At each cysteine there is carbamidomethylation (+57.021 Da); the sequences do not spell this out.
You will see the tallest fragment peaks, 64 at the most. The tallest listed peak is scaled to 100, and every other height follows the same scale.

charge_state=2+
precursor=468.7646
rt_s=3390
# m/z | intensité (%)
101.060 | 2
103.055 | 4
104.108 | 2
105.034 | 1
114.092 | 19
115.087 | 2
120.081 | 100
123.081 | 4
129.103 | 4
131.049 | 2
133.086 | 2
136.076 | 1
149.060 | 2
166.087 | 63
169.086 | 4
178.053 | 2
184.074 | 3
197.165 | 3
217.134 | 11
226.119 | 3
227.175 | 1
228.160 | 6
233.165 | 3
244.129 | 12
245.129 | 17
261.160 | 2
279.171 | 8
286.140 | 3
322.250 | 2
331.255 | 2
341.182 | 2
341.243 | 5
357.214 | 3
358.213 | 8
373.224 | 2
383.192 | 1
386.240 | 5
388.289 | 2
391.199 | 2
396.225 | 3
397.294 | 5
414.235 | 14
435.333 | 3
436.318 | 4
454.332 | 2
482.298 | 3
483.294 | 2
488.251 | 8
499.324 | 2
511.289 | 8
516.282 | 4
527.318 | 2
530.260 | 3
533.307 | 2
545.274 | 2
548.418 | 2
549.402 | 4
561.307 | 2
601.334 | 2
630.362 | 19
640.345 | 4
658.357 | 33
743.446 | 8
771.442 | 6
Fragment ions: {"imm. F": 120.081, "y1": 166.087, "internal-PF-CO": 217.134, "b2-H2O": 226.119, "b2": 244.129, "internal-PF": 245.129, "y2-H2O": 261.160, "y2": 279.171, "internal-DGL": 286.140, "internal-LPF": 358.213, "internal-DGLP": 383.192, "a4": 386.240, "b4-H2O": 396.225, "b4": 414.235, "a5": 483.294, "b5": 511.289, "a6": 630.362, "b6-H2O": 640.345, "b6": 658.357, "a7": 743.446, "b7": 771.442}
ID: KDGLPFLF
Match probability: 99%
Alternative assignments: none close
Modifications: none
Formula: C47H69N9O11
Theoretical neutral mass: 935.5117 Da
Bond coverage: 5 of 7
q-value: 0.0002
Observed mass: 935.515 Da

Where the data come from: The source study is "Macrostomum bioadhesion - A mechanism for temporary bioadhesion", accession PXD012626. Sample from Macrostomum lignano. The peptides result from digestion with Lys-N. Spectra were recorded on Q Exactive using HCD fragmentation.